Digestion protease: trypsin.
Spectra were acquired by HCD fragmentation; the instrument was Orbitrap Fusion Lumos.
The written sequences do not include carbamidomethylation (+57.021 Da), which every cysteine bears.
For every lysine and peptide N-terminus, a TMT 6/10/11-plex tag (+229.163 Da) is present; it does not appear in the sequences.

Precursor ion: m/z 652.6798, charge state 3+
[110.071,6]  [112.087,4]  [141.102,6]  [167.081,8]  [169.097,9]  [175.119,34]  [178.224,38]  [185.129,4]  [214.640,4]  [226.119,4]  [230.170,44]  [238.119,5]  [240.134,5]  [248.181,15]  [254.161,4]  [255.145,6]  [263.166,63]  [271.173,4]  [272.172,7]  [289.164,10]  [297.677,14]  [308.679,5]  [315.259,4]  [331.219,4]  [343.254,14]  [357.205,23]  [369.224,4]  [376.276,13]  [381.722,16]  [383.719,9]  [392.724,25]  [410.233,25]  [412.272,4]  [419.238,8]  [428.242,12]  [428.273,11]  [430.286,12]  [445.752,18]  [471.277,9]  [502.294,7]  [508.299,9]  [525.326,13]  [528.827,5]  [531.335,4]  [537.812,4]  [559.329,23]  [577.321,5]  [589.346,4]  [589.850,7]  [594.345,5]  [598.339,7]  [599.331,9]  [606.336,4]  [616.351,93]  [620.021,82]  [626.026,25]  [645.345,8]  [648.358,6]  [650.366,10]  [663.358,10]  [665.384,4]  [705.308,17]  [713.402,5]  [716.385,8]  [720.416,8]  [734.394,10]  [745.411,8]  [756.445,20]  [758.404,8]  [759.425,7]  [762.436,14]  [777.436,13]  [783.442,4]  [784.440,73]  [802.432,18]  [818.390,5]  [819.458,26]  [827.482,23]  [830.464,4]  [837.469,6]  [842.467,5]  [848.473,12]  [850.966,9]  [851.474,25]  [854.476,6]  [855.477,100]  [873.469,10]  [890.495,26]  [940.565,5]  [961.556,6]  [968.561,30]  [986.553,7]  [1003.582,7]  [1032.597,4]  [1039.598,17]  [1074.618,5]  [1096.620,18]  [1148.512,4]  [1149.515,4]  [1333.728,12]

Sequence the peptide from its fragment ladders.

The uncharged mass of the precursor at m/z 652.6798 (3+) is 1955.018 Da.

y ladder from the C-terminus, baseline water + proton = 19.018:
y1 175.119: +156.101 = R
y2 331.219: +156.100 = R
y3 428.273: +97.054 = P
y4 525.326: +97.053 = P
Mass difference, last y ion to MH+: 1430.70 = a stretch that the mass alone does not identify

Beginning at a proton (1.007), read the b ions from the N-terminus:
b1 343.254: +342.247 = L/I with the terminal +229.16
b2 430.286: +87.032 = S
b3 559.329: +129.043 = E
b4 616.351: +57.022 = G
b5 713.402: +97.051 = P
b6 784.440: +71.038 = A
b7 855.477: +71.037 = A
b8 968.561: +113.084 = L/I
b9 1039.598: +71.037 = A
b10 1096.620: +57.022 = G

Between the cleavages of b 1096.620 and y 525.326, by the precursor mass: 335.09 = a stretch that the mass alone does not identify

Putting the steps together: LSEGPAALAG{335.09}PPRR. This is not a full sequence. L stands for leucine or isoleucine, which have the same mass.

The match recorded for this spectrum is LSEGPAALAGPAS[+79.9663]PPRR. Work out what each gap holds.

Gap 335.09 -> PAS[+79.9663] (335.088)
Total: 1955.019 Da calculated, 1955.018 Da from the precursor.

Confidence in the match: 99%
Fragment assignments: 175.119 -> y1; 331.219 -> y2; 428.273 -> y3; 214.640 -> y3^2; 525.326 -> y4; 263.166 -> y4^2; 343.254 -> b1; 430.286 -> b2; 559.329 -> b3; 616.351 -> b4; 713.402 -> b5; 784.440 -> b6; 855.477 -> b7; 968.561 -> b8; 1039.598 -> b9; 1096.620 -> b10; 508.299 -> y4-17; 594.345 -> y5-98; 297.677 -> y5-98^2; 665.384 -> y6-98; 762.436 -> y7-98; 381.722 -> y7-98^2; 819.458 -> y8-98; 410.233 -> y8-98^2; 890.495 -> y9-98; 445.752 -> y9-98^2; 1003.582 -> y10-98; 502.294 -> y10-98^2; 1074.618 -> y11-98; 537.812 -> y11-98^2; 650.366 -> y14-98^2; 758.404 -> y16-98^2; 412.272 -> b2-18; 598.339 -> b4-18; 837.469 -> b7-18; 1333.728 -> b13-98; 842.467 -> b16-98^2; 315.259 -> a1; 531.335 -> a3; 756.445 -> a6; 827.482 -> a7; 940.565 -> a8; 620.021 -> precursor-98^3; 141.102 -> PA-28 internal; 169.097 -> PA internal; 185.129 -> AL internal; 226.119 -> GPA internal; 240.134 -> PAA internal; 254.161 -> PR internal; 112.087 -> imm R-17; 230.170 -> cleaved tag